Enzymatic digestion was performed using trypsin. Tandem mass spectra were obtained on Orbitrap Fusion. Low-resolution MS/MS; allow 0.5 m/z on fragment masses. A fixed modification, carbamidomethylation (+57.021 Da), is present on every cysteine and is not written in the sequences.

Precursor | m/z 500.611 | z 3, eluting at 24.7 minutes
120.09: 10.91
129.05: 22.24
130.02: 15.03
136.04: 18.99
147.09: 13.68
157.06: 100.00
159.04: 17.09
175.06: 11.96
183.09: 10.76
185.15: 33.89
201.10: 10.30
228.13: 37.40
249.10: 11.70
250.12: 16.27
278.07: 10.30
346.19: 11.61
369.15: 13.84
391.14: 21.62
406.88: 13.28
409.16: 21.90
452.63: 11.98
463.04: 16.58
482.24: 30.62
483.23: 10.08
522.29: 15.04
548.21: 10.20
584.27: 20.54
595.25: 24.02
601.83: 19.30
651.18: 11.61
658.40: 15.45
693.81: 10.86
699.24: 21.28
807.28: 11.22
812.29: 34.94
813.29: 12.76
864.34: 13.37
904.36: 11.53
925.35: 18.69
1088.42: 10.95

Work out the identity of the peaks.
y1+ (147.09), y3+ (346.19), y5+ (584.27), y6+ (699.24), y7+ (812.29), y7++ (406.88), y8+ (925.35), y8++ (463.04), y9+ (1088.42), y10++ (601.83), y11++ (658.40), b2+ (185.15), y1-H2O+ (129.05), a2+ (157.06), Imm-Y (136.04), y7+ M+1 (813.29)

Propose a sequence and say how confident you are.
{"AILNYILDHTAQK": "98%"}

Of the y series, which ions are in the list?
y1, y3, y5, y6, y7, y8, y9, y10 and y11.

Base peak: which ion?
The ion a2+ gives the peak at m/z 157.06; it corresponds to the first 2 residues (AI), charge 1+, minus CO.

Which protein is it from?
MAGE superfamily member protein (MAGE, Q9ND98, Drosophila melanogaster), residues 32 to 44.

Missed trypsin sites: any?
None were missed.